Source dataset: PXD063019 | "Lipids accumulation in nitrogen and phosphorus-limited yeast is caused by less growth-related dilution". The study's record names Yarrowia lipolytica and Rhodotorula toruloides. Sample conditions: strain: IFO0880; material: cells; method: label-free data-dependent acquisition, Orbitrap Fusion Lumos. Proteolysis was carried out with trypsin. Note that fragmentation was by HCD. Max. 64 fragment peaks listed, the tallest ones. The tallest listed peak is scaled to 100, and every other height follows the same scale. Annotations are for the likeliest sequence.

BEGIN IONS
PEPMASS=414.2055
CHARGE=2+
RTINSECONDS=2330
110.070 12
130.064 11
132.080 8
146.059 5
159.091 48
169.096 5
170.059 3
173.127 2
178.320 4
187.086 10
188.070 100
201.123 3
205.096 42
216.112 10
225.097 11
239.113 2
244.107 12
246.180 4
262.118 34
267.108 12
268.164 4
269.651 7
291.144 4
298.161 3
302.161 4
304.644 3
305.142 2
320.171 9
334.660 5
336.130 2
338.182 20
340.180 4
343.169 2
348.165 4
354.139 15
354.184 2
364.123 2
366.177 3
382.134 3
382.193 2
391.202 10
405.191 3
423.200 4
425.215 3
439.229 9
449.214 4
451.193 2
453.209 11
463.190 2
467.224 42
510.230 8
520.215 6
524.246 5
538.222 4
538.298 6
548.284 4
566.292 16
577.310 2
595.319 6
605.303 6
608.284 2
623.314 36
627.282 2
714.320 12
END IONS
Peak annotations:
  110.070 imm(H)
  159.091 imm(W)
  173.127 a2
  187.086 y1-H2O
  201.123 b2
  205.096 y1
  225.097 int(SH)
  239.113 int(HE-CO)
  244.107 y2-H2O
  262.118 y2
  267.108 int(HE)
  305.142 y5-H2O++
  320.171 b3-H2O
  336.130 int(SHE-H2O)
  338.182 b3
  348.165 int(HEV-H2O)
  354.139 int(SHE)
  366.177 int(HEV)
  423.200 int(HEVG)
  439.229 a4
  449.214 b4-H2O
  453.209 int(SHEV)
  467.224 b4
  538.298 a5
  548.284 b5-H2O
  566.292 b5
  595.319 a6
  605.303 b6-H2O
  623.314 b6
  627.282 y5
  714.320 y6
Rank 1: LSHEVGW (confident)
Modifications: none; Chemical formula: C38H54N10O11; Error: -1.1 ppm; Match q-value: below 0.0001; Termini: one end was not made by the enzyme